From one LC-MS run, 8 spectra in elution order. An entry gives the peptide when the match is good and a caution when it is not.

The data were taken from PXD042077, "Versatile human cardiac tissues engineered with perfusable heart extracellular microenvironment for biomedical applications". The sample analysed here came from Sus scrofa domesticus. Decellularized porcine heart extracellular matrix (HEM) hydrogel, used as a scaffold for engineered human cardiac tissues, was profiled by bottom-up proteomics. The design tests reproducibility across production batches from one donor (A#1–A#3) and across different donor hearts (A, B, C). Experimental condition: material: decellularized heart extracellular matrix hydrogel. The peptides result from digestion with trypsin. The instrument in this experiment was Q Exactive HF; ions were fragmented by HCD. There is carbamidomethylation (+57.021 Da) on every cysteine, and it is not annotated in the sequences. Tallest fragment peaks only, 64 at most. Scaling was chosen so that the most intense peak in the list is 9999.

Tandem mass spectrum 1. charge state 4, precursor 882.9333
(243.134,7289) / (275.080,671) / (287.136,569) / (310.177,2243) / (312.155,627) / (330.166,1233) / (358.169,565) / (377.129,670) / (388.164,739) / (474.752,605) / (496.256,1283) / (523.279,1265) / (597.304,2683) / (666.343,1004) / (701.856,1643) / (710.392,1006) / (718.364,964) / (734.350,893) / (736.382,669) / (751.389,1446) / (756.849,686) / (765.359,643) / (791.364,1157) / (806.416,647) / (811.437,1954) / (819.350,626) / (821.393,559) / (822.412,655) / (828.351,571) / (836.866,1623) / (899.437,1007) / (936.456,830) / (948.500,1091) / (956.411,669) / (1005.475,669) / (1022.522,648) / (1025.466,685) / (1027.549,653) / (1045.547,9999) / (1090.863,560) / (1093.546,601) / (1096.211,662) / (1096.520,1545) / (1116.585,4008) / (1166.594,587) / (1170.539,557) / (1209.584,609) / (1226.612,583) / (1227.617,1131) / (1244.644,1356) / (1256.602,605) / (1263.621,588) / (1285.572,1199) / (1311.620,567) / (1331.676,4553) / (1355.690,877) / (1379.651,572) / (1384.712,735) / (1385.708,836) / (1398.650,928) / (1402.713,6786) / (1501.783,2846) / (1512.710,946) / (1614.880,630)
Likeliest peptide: IESSSDSLANGHTLDLNCLVASQAPHTITWYK
Posterior probability: 99%
PTMs: only the fixed ones | Precursor error: +1.4 ppm | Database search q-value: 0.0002 | Order taken from the database: I1-E2, S4-C18, Y31-K32
Peak labels:
b2 243.134
NC internal 275.080
ASQ internal 287.136
y2 310.177
b3-H2O 312.155
b3 330.166
SSSD internal 377.129
LNC internal 388.164
y7²⁺ 474.752
y3 496.256
y8²⁺ 523.279
y4 597.304
y11²⁺ 666.343
y12²⁺ 701.856
y5 710.392
PHTITW internal 736.382
y13²⁺ 751.389
y6 811.437
y16-NH3²⁺ 936.456
y7 948.500
b19-H2O²⁺ 1005.475
y8 1045.547
y9 1116.585
y10-NH3 1227.617
y10 1244.644
y11 1331.676
y12-H2O 1384.712
y12-H2O M+1 1385.708
y12 1402.713
y13 1501.783
y14 1614.880

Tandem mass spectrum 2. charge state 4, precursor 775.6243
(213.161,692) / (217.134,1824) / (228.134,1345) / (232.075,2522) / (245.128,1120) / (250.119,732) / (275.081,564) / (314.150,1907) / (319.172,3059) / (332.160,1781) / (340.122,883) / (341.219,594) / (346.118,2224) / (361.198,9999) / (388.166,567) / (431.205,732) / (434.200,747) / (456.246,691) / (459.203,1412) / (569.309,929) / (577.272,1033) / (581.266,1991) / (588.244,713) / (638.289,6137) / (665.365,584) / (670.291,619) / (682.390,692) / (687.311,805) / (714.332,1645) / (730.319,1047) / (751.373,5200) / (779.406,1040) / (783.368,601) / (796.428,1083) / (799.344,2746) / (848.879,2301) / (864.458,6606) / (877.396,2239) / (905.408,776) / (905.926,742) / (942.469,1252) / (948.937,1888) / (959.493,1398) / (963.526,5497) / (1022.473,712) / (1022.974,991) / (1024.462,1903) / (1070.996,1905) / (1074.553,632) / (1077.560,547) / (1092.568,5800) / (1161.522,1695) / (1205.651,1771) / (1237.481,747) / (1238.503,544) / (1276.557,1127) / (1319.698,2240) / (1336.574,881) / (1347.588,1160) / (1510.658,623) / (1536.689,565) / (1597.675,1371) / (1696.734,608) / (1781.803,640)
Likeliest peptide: VIQNNLNYPFSIVSYADHFYHTDWR
Posterior probability: 99%
PTMs: none | Precursor error: +0.2 ppm | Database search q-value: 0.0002 | Order taken from the database: V1-I2, S11-I12, T22-D23, W24-R25
Peak labels:
b2 213.161
PF-CO internal 217.134
NL internal 228.134
PF internal 245.128
PFS-H2O internal 314.150
PFS internal 332.160
b3 341.219
y2 361.198
y3-NH3 459.203
b5 569.309
y4 577.272
y8²⁺ 581.266
b6-NH3 665.365
b6 682.390
y5 714.332
b7-NH3 779.406
b7 796.428
y12²⁺ 799.344
y13²⁺ 848.879
y6 877.396
b8-NH3 942.469
y15²⁺ 948.937
b8 959.493
y16²⁺ 1022.473
y16²⁺ M+1 1022.974
y7 1024.462
y17²⁺ 1070.996
y8 1161.522
y9 1276.557
y10 1347.588
y11 1510.658
y12 1597.675
y13 1696.734
Probably mixed in: ACNLEVILGFDGSR [z=2] - b2 232.075, y3 319.172, b3 346.118, y4 434.200, b5 588.244, y6 638.289, b6 687.311, y7 751.373, y8 864.458, y9 963.526, y10 1092.568, y11 1205.651, y12 1319.698

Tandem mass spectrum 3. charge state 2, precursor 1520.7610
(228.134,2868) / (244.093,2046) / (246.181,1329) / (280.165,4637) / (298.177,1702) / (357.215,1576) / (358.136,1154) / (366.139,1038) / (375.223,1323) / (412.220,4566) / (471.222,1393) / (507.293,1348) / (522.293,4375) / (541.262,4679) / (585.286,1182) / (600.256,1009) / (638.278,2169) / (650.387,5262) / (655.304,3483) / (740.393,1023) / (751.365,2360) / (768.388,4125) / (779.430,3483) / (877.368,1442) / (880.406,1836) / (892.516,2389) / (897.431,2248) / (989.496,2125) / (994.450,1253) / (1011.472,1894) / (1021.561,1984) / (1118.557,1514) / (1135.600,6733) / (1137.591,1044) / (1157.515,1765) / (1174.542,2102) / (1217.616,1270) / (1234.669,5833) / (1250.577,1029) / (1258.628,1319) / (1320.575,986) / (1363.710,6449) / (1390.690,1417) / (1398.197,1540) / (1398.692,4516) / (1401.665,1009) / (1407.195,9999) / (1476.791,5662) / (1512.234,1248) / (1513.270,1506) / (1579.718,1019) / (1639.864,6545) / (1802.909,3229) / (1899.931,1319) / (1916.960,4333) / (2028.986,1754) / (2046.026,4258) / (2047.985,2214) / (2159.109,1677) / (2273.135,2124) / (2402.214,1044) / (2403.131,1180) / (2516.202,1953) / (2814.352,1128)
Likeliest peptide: NIPTVNENLENYYLEVNELEKFEVK
Posterior probability: 99%
PTMs: none | Precursor error: -0.1 ppm | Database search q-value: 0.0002 | Order taken from the database: N1-I2, P3-V5, N6-E7, V24-K25
Peak labels:
b2 228.134
NE internal 244.093
y2 246.181
PTV-H2O internal 280.165
PTV internal 298.177
y3-H2O 357.215
NEN internal 358.136
y3 375.223
PTVN internal 412.220
NENL internal 471.222
b5-H2O 507.293
y4 522.293
PTVNE internal 541.262
y5 650.387
PTVNEN internal 655.304
a7 740.393
b7-NH3 751.365
b7 768.388
y6 779.430
y7 892.516
y8 1021.561
y9 1135.600
y10 1234.669
y20²⁺ 1258.628
y11 1363.710
y23-NH3²⁺ 1398.692
b12 1401.665
y23²⁺ 1407.195
y12 1476.791
precursor-NH3²⁺ 1512.234
y13 1639.864
y14 1802.909
y15-NH3 1899.931
y15 1916.960
y16-NH3 2028.986
y16 2046.026
y17 2159.109
y18 2273.135
y20 2516.202

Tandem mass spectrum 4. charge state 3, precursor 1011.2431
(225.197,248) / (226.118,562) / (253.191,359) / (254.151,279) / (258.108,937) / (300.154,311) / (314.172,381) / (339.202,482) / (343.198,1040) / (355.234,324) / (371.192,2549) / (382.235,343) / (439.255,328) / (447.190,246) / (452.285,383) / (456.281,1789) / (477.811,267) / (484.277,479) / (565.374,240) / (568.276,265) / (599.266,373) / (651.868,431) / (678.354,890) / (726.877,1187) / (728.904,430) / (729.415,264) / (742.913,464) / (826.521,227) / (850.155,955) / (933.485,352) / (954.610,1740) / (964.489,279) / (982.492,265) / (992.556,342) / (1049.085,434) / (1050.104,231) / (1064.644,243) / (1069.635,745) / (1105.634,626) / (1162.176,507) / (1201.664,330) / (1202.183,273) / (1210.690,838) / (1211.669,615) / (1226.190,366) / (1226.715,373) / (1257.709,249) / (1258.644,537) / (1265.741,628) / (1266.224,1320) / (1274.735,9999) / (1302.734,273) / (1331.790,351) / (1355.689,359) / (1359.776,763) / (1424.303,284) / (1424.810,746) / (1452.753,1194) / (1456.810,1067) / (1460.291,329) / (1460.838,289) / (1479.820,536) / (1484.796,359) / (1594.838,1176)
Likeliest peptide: IAEGIPQLLIVLTADRSGDDVRGPSVVLK
Posterior probability: 90%
PTMs: none | Precursor error: -0.1 ppm | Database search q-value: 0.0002 | Order taken from the database: I1-A2, V11-D15, R16-D19, V21-K29
Peak labels:
PQ internal 226.118
AEG internal 258.108
EGI internal 300.154
b3 314.172
IPQ internal 339.202
a4 343.198
QLL internal 355.234
b4 371.192
IPQL internal 452.285
a5 456.281
y9²⁺ 477.811
b5 484.277
PQLLI internal 565.374
y14²⁺ 742.913
y9 954.610
y19²⁺ 992.556
y20²⁺ 1049.085
y10 1069.635
y21²⁺ 1105.634
y22²⁺ 1162.176
y23²⁺ 1226.190
y24-H2O²⁺ 1265.741
y24-NH3²⁺ 1266.224
y24²⁺ 1274.735
y26²⁺ 1359.776
y27²⁺ 1424.303
y27²⁺ M+1 1424.810
y14 1484.796

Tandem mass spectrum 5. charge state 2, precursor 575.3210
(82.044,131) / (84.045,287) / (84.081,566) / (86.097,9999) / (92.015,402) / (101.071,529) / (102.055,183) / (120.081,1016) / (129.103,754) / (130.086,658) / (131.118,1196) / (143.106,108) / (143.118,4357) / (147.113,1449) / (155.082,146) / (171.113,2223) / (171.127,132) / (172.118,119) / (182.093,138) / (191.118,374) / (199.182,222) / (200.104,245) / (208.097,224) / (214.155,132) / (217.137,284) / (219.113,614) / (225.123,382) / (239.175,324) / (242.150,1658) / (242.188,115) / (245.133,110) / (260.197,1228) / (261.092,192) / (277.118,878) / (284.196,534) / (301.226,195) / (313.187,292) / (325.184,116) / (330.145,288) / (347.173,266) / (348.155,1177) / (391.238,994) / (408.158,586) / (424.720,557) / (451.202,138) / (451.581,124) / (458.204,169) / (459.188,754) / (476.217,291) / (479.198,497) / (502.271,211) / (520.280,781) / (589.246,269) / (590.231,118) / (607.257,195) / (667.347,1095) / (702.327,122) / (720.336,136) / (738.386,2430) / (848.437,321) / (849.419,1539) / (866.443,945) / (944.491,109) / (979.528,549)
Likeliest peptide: GLLQAFEMLK
Posterior probability: 99%
PTMs: none | Precursor error: +0.9 ppm | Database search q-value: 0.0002 | Species: Sus scrofa | Order taken from the database: G1-L2
Peak labels:
imm(E-H2O) 84.045
imm(K-NH3) 84.081
imm(L/I) 86.097
imm(Q) 101.071
imm(E) 102.055
imm(F) 120.081
y1-H2O 129.103
y1-NH3 130.086
a2 143.118
y1 147.113
b2 171.113
b2 M+1 172.118
AF-CO internal 191.118
QA internal 200.104
LQ-CO internal 214.155
ML-CO internal 217.137
AF internal 219.113
LQ internal 242.150
y2-H2O 242.188
ML internal 245.133
y2 260.197
EM internal 261.092
FE internal 277.118
b3 284.196
LQA internal 313.187
AFE-H2O internal 330.145
QAF internal 347.173
AFE internal 348.155
y3 391.238
FEM internal 408.158
y7-H2O²⁺ 424.720
QAFE internal 476.217
AFEM internal 479.198
y4-H2O 502.271
y4 520.280
y5 667.347
y6 738.386
y7-H2O 848.437
y7-NH3 849.419
y7 866.443
y8 979.528

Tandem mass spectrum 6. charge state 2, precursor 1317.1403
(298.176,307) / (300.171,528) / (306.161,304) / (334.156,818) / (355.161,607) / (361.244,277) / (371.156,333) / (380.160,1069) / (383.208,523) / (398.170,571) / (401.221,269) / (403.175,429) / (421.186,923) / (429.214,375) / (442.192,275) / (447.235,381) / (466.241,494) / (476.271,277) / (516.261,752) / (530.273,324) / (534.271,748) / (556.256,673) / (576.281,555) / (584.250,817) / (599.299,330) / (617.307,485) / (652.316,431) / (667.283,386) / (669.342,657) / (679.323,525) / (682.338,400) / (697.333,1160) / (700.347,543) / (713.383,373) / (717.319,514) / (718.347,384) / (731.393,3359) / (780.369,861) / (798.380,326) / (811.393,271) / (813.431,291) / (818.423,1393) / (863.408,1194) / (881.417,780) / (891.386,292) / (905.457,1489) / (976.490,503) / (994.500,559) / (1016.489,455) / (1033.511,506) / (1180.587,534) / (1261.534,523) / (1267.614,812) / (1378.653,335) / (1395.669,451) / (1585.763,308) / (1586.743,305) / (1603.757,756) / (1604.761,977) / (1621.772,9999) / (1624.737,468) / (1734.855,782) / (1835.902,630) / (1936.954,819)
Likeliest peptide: YSFWLTTIPEQSFQSSPSADTLK
Posterior probability: 99%
PTMs: none | Precursor error: -1.4 ppm | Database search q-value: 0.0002 | Order taken from the database: Y1-F3, P9-E10, P17-A19, T21-K23
Peak labels:
WL internal 300.171
FW-CO internal 306.161
FW internal 334.156
PEQ internal 355.161
y3 361.244
PSAD internal 371.156
b3-H2O 380.160
b3 398.170
SFW-H2O internal 403.175
SFW internal 421.186
PEQS internal 442.192
y4 476.271
SFWL internal 534.271
a4 556.256
b4 584.250
y6-NH3 617.307
a5 669.342
b5-H2O 679.323
b5 697.333
y7-H2O 713.383
PEQSFQ internal 717.319
y7 731.393
b6-H2O 780.369
b6 798.380
y15²⁺ 811.393
y8 818.423
b7-H2O 881.417
y9 905.457
b8-H2O 994.500
y10-NH3 1016.489
y10 1033.511
y11 1180.587
y12 1267.614
y13-NH3 1378.653
y13 1395.669
y15-H2O 1603.757
y15-H2O M+1 1604.761
y15 1621.772
y16 1734.855
y17 1835.902
y18 1936.954

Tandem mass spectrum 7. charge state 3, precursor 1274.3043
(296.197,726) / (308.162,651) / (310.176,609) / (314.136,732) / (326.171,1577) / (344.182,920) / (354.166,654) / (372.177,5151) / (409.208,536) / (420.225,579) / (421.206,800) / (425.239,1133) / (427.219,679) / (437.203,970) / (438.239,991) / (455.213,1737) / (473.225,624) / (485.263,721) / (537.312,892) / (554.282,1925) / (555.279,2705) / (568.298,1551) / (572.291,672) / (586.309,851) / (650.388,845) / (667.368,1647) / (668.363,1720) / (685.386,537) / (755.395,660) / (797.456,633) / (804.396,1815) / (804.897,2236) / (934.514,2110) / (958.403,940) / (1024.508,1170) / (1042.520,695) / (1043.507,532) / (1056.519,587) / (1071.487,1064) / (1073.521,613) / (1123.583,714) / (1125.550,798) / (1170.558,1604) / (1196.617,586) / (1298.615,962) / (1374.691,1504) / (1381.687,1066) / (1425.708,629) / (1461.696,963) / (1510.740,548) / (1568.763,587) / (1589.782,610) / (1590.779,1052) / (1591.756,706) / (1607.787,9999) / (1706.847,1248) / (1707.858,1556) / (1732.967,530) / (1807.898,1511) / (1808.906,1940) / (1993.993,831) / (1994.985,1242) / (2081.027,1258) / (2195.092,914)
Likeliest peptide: LEELTVTDATPESLQLSWTVPEGQFDHFLVQYK
Posterior probability: 99%
PTMs: none | Precursor error: +0.7 ppm | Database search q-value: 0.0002 | Order taken from the database: L1-E3, T7-T10, P11-L16, G23-Q24, F25-D26, Y32-K33
Peak labels:
VPE-H2O internal 308.162
y2 310.176
PES internal 314.136
VPE internal 326.171
a3 344.182
b3-H2O 354.166
b3 372.177
y3-H2O 420.225
y3-NH3 421.206
PESL internal 427.219
y3 438.239
EELT internal 473.225
b4 485.263
y4 537.312
PESLQ internal 555.279
b5-H2O 568.298
b5 586.309
y5 650.388
b6-H2O 667.368
PESLQL internal 668.363
b6 685.386
y6 797.456
y13²⁺ 804.396
y13²⁺ M+1 804.897
y7 934.514
b10 1073.521
y9 1196.617
y23²⁺ 1374.691
y11 1381.687
y12 1510.740
y27²⁺ 1568.763
y13-H2O 1589.782
y13-NH3 1590.779
y13 1607.787
y14 1706.847
y14 M+1 1707.858
y15 1807.898
y15 M+1 1808.906
y16 1993.993
y16 M+1 1994.985
y17 2081.027

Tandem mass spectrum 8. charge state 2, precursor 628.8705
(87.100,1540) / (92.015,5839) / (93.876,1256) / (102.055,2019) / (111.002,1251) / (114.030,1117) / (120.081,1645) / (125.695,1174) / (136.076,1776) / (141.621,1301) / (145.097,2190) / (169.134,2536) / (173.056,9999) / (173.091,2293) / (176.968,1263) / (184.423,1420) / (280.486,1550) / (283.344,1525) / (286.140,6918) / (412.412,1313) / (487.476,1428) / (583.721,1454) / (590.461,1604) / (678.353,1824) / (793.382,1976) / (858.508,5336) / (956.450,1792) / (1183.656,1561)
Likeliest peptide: TPSLAKAIAAWK
Posterior probability: 60%
Peak labels:
b3 286.140
y8 858.508